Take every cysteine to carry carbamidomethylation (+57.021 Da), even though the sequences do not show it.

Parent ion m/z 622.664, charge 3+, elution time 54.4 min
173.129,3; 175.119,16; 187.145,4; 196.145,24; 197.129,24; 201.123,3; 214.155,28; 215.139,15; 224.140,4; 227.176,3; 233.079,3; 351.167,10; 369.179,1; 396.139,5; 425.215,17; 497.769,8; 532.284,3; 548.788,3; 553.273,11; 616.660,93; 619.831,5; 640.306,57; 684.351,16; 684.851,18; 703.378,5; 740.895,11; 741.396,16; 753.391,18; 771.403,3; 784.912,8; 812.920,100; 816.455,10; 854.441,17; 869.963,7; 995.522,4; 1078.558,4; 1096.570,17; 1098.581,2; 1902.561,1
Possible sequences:
- QLGSLQ[Deamidated]RLN[Deamidated]TLSQYSR 99%
Mods: deamidation on Q6 and deamidation on N9
Calculated monoisotopic mass: 1864.9643 Da
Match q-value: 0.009
Precursor neutral mass: 1864.970 Da
Order not shown by the fragments: Q1-L2, G3-S4, R7-N9, Y14-S15
Fragment ions:
y14++	812.920
prec-H2O+++	616.660
y5	640.306
a2	214.155
int. TL-H2O	197.129
y6	753.391
y11++ iso1	684.851
y7	854.441
b10-NH3	1096.570
y3	425.215
y12++ iso1	741.396
y1	175.119
y11++	684.351
int. TL	215.139
y4	553.273
y12++	740.895
b9-H2O++	497.769
y10++	619.831
b2-H2O	224.140
int. TL-CO	187.145
b9-NH3	995.522
b10-NH3++	548.788
int. SL-CO	173.129
int. SL	201.123
b4-NH3	369.179

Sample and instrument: Paleoproteomic study of ancient dental calculus from 40 individuals at archaeological sites across the interior Tibetan Plateau, spanning the late Neolithic to the Imperial period, to trace the onset of dairy consumption. Individuals were grouped by whether they came from arable or non-arable (high-altitude steppe) regions. Extraction blanks and ancient sheep bone positive controls were processed with each of five extraction batches. Sample details: extract: SP3 protein extraction, tryptic peptides. Digestion: trypsin. Acquired on Q Exactive.